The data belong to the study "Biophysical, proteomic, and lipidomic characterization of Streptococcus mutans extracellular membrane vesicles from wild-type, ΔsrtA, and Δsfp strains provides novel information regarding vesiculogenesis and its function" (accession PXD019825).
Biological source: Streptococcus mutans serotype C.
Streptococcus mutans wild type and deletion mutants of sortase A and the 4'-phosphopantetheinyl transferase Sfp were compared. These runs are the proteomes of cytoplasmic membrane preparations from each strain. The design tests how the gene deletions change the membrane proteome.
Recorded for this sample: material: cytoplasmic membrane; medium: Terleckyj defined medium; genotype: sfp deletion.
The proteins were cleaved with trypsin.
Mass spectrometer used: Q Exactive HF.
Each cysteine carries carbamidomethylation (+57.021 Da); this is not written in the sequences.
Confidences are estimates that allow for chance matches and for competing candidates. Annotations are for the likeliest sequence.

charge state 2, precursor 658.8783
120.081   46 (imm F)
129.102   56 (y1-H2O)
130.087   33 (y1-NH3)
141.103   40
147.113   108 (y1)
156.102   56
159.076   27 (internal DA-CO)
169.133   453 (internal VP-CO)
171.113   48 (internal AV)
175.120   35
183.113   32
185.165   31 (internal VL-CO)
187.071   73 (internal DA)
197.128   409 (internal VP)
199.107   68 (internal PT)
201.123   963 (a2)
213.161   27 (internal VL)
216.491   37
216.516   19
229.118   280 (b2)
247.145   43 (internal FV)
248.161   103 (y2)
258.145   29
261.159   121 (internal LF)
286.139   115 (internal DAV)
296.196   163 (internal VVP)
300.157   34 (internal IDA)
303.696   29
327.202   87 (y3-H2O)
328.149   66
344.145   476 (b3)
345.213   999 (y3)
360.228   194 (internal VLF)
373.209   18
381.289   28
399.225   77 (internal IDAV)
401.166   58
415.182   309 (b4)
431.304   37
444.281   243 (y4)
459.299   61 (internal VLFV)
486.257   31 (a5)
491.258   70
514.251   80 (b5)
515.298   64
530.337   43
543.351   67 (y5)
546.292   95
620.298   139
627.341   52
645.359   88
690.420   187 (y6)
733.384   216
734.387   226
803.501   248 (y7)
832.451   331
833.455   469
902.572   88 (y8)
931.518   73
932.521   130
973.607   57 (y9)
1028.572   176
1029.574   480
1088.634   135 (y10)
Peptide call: DIDAVLFVVPTK (0.99)
Mods: none
Molecular formula: C62H101N13O18
Theoretical neutral mass: 1315.7388 Da
Precursor error: +2.5 ppm
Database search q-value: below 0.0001
Protein's organism: Streptococcus mutans